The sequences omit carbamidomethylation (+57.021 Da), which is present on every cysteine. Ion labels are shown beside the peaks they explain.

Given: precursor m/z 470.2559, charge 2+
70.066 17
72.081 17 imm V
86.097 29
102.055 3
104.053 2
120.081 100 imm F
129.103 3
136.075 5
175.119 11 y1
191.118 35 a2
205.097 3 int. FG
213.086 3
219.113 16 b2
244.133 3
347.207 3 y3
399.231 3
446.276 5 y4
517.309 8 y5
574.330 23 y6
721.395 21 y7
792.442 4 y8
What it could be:
* FAFGAVTAR [very strong]
Chemical formula: C44H66N12O11; Calculated mass: 938.4974 Da; Error: -0.2 ppm; Order not fixed by the main ion series: T7-A8

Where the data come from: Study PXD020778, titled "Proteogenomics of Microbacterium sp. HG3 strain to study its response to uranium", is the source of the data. Sampled organism(s): Microbacterium sp. Cleavage enzyme: trypsin. What were the spectra measured on? Q Exactive HF.